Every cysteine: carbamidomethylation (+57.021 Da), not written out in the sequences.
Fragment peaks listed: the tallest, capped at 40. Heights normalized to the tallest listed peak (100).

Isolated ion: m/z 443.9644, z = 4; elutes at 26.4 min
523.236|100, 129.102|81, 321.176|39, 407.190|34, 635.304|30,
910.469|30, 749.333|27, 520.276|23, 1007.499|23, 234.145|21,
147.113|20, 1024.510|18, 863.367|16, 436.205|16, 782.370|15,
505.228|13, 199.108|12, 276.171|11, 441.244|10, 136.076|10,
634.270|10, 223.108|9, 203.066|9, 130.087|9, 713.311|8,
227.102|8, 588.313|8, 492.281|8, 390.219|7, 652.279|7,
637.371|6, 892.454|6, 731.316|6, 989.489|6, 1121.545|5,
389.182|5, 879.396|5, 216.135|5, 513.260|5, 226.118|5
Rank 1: KYDLDFKNPESDSSK, 0.99
PTMs: none; Formula: C77H117N19O29; Intensity explained: 86%; Protein's organism: Sordaria macrospora; Neutral mass: 1771.828 Da; Residues the ladder does not order: K1-D3
Identified fragments: {"129.10": "y1-H2O", "130.09": "y1-NH3", "136.08": "imm(Y)", "147.11": "y1", "199.11": "int PE-CO", "203.07": "int SD", "216.14": "y2-H2O", "227.10": "int PE", "234.15": "y2", "276.17": "int FK", "321.18": "y3", "389.18": "b3-H2O", "407.19": "b3", "436.21": "y4", "492.28": "a4", "505.23": "y5-H2O", "520.28": "b4", "523.24": "y5", "634.27": "y6-H2O", "635.30": "b5", "652.28": "y6", "731.32": "y7-H2O", "749.33": "y7", "782.37": "b6", "863.37": "y8", "892.45": "b7-H2O", "910.47": "b7", "1024.51": "b8"}

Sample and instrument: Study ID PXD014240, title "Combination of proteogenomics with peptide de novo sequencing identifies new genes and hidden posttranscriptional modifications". Sample origin: Sordaria macrospora. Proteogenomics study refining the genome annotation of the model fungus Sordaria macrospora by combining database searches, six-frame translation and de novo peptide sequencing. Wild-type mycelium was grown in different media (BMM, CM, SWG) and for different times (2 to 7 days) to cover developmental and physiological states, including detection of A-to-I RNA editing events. The sample: strain: R19027 (wild type); genotype: wild type; genome: PRJNA391581; material: mycelium; time: 7 days; medium: BMM liquid medium; method: trypsin digestion, pH 8. Digested with trypsin.